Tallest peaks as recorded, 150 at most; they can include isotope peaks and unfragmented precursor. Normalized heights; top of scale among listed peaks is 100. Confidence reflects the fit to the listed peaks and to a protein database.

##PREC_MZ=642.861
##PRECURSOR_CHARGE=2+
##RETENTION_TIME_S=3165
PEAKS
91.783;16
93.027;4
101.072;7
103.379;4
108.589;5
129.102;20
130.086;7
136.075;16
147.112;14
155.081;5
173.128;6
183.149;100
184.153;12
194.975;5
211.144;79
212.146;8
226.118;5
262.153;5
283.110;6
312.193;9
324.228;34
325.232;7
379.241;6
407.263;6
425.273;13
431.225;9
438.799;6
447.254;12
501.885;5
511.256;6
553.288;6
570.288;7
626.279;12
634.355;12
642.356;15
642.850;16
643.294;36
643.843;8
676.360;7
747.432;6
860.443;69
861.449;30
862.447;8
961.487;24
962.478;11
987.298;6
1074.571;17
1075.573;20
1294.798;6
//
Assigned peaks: [(129.102, "y1-H2O"), (130.086, "y1-NH3"), (147.112, "y1"), (183.149, "a2"), (184.153, "a2 iso1"), (211.144, "b2"), (212.146, "b2 iso1"), (312.193, "internal LTP"), (324.228, "b3"), (325.232, "b3 iso1"), (407.263, "b4-H2O"), (425.273, "b4"), (447.254, "y5"), (634.355, "parent-NH3++"), (676.360, "y8"), (860.443, "y10"), (861.449, "y10 iso1"), (862.447, "y10 iso2"), (961.487, "y11"), (1074.571, "y12"), (1075.573, "y12 iso1")]
First choice: PILTPSTGAGVGSK - 90%
Modifications: none
Chemical formula: C56H97N15O19
Calculated mass: 1283.7085 Da
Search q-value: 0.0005
Measured neutral mass: 1283.707 Da
Residues whose order the peaks leave open: P1-I2, P5-S6, T7-A9, G10-S13

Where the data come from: This sample is of Mus musculus origin. The sample: material: retina; genotype: Pde6b rd10 homozygous; health: retinitis pigmentosa model; time: postnatal day 38; setting: dark rearing to postnatal day 28, then cyclic light rearing for 9 days; sex: female. The peptides come from proteins digested with trypsin. The fragmentation method was HCD, and the measurements were made on Q Exactive.